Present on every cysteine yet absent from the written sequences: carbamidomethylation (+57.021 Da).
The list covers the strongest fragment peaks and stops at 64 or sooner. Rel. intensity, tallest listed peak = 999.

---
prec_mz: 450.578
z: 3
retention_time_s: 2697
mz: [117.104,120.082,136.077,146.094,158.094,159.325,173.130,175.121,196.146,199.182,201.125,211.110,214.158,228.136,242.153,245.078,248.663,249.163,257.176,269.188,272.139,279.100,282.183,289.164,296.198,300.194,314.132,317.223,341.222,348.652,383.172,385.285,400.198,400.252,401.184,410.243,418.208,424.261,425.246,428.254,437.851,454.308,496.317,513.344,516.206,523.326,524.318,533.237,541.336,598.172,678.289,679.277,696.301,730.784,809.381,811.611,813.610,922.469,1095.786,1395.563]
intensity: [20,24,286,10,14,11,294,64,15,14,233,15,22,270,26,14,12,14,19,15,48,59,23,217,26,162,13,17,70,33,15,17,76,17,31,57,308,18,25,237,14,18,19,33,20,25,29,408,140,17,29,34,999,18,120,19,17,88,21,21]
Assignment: SLVQIIYDENR, 0.50; alternatively SIVQIIYDENR, 0.50
Leucine and isoleucine cannot be told apart here.
Interpreted peaks, taking the likeliest candidate: 136.077 [Y immonium], 158.094 [y(1)-NH3], 173.130 [a(2)], 175.121 [y(1)], 201.125 [b(2)], 214.158 [internal QI-CO], 228.136 [internal VQ], 242.153 [internal QI], 245.078 [internal DE], 272.139 [y(2)-NH3], 279.100 [internal YD], 282.183 [b(3)-H2O], 289.164 [y(2)], 300.194 [b(3)], 341.222 [internal LVQ], 348.652 [y(5) 2+], 400.198 [y(3)-H2O], 401.184 [y(3)-NH3], 410.243 [b(4)-H2O], 418.208 [y(3)], 428.254 [b(4)], 454.308 [internal LVQI], 513.344 [a(5)], 516.206 [y(4)-NH3], 523.326 [b(5)-H2O], 524.318 [b(5)-NH3], 533.237 [y(4)], 541.336 [b(5)], 678.289 [y(5)-H2O], 679.277 [y(5)-NH3], 696.301 [y(5)], 809.381 [y(6)], 922.469 [y(7)]

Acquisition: In terms of species, the sample is from Homo sapiens. Enzyme: trypsin. Tandem mass spectra were obtained by HCD.